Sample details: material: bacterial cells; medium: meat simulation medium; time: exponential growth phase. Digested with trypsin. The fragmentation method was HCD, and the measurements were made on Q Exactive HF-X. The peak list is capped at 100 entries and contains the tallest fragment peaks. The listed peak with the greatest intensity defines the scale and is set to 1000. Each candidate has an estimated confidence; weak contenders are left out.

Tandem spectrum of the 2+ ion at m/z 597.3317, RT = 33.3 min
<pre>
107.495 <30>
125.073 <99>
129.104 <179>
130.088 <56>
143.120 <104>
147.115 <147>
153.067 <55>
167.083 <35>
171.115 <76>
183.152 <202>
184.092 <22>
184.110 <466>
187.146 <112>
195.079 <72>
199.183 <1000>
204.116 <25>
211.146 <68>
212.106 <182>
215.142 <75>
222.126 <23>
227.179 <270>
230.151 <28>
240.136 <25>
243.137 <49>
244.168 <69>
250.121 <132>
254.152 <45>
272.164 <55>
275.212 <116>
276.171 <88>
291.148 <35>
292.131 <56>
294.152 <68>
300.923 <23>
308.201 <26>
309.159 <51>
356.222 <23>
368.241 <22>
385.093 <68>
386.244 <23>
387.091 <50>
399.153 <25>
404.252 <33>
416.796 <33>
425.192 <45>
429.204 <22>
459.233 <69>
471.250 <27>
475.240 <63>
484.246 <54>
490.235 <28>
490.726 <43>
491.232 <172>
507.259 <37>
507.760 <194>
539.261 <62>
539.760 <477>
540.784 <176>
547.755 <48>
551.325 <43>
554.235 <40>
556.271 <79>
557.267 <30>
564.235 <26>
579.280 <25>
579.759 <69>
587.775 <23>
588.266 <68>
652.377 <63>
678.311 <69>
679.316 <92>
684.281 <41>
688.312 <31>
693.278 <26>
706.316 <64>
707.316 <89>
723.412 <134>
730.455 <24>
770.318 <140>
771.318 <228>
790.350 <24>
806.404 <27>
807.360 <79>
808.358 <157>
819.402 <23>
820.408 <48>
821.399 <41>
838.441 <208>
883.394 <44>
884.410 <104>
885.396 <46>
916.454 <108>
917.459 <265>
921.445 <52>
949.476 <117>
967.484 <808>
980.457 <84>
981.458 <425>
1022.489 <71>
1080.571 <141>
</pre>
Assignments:
ion	m/z
y1 +K	147.115
y2 +K	275.212
y3 +E	404.252
y4 +F	551.325
y5 +T	652.377
y6 +A	723.412
y7 +D	838.441
y8 +E	967.484
y8++	484.246
y9 +I	1080.571
y9++	540.784
b2 +II	227.179
b3 +E	356.222
b4 +D	471.250
y1-H2O	129.104
y1-NH3	130.088
y3-H2O	386.244
y8-H2O	949.476
y8-H2O++	475.240
a2	199.183
int IEDA	429.204
Ranked matches:
1) IIEDATFEKK (prob. 99%)
Modifications: none | Molecular formula: C54H88N12O18 | Calculated mass: 1192.6340 Da | Matched intensity: 36% | Bonds covered: 9 of 9 | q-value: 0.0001 | Protein match: Thioredoxin (trxA, A0A9Q3XW37) | Location: 5-14 | Observed mass: 1192.649 Da
Likely co-fragmented peptide: NPPISEEMM(ox)K, 2+, precursor 596.28. Ions: b2 212.106, y2 294.152, b3 309.159, y3 425.192, y4 554.235, y6 770.318, y8 980.457